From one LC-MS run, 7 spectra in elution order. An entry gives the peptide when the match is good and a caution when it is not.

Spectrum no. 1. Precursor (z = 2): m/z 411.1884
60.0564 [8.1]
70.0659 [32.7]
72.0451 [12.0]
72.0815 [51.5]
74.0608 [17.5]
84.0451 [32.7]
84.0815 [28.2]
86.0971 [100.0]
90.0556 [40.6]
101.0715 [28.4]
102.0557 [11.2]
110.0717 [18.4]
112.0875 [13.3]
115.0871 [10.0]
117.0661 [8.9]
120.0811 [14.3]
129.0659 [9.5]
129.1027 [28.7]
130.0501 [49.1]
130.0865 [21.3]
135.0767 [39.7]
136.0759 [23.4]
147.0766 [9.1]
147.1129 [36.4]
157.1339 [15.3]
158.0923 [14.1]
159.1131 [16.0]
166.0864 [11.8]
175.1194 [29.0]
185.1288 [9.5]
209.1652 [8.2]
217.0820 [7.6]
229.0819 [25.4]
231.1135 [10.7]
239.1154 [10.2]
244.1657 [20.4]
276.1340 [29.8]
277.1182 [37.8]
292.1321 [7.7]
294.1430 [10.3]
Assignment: no reliable match

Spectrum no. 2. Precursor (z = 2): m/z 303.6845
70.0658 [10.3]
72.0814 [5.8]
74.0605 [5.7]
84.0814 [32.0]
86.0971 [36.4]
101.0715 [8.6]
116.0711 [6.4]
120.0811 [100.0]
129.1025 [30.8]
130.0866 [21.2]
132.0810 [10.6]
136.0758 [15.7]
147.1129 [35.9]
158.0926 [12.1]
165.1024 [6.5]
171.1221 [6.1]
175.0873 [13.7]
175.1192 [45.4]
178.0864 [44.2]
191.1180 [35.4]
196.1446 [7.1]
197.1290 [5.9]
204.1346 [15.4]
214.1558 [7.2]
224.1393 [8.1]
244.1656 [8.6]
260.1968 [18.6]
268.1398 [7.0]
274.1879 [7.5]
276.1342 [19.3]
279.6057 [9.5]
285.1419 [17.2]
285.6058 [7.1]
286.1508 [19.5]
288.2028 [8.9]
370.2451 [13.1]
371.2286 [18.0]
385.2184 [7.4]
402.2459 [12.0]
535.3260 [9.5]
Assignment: unidentified

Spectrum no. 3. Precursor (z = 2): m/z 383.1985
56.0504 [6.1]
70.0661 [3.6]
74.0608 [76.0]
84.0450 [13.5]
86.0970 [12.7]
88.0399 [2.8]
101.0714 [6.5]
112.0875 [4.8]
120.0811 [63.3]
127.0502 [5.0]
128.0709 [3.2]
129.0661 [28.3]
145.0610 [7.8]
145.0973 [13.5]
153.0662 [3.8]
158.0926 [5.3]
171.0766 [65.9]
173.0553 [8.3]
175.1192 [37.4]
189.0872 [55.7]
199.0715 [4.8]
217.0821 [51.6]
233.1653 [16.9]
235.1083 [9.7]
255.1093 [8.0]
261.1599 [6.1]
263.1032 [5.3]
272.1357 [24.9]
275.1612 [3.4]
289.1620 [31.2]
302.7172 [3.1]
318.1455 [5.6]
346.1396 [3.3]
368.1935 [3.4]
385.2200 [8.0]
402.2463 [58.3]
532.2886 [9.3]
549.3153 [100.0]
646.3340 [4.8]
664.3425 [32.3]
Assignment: unknown

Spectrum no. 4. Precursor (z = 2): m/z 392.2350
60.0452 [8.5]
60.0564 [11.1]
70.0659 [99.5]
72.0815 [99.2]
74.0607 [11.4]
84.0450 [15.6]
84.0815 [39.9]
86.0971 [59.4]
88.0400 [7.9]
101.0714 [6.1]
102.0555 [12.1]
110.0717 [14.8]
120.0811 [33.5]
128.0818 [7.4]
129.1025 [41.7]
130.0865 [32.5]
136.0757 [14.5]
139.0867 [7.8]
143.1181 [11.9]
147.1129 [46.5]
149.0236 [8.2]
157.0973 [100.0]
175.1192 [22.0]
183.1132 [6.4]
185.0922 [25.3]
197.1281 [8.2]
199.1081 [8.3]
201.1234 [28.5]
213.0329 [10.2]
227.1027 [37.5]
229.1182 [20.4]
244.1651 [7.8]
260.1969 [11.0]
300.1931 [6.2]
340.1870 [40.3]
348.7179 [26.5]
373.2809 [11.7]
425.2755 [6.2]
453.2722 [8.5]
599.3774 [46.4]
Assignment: no confident match

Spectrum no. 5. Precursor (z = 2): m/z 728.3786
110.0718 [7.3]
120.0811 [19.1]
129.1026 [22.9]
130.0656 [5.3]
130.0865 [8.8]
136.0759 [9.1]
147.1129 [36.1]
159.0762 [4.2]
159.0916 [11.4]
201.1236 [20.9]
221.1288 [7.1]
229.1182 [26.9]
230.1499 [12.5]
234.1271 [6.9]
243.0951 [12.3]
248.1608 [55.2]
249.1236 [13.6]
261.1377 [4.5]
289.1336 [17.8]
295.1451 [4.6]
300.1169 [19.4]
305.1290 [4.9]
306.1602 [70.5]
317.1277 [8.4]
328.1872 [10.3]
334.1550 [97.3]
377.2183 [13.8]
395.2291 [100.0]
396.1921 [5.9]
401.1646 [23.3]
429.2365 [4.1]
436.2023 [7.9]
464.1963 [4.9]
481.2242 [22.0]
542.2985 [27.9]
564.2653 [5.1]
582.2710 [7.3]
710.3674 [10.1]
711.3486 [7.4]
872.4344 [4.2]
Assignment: unassigned

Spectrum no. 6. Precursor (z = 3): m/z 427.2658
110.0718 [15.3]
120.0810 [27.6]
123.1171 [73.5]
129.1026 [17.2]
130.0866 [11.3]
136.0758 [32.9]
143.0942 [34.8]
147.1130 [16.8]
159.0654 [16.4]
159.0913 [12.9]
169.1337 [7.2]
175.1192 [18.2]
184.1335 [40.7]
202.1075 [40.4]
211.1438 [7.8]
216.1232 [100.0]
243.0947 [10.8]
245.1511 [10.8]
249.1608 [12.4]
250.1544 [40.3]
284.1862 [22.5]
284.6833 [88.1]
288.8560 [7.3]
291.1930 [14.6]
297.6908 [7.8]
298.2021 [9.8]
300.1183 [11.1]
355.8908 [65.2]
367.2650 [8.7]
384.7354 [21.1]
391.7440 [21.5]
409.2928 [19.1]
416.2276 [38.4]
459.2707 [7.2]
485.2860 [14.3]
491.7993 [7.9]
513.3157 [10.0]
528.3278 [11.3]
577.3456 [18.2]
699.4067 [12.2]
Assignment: no reliable match

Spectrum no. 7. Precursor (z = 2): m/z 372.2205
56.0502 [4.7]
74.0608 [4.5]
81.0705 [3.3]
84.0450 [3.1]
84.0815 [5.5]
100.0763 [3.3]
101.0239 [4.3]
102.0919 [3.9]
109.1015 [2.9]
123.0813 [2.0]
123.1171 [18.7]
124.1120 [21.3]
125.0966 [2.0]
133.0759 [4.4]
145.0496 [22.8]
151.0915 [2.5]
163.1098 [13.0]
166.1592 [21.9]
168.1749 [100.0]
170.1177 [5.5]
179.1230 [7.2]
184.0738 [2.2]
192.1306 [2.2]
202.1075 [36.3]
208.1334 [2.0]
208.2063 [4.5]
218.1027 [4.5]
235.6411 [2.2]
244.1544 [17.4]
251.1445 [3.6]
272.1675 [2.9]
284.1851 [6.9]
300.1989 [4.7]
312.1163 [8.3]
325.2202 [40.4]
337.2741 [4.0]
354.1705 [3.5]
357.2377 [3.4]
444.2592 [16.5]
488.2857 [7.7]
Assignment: not identified

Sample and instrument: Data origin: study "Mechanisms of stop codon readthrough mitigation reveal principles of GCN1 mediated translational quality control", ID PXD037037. The study covers Caenorhabditis elegans and Homo sapiens. Cleaved with trypsin. Instrument used: Q Exactive HF. Fragmentation used: HCD.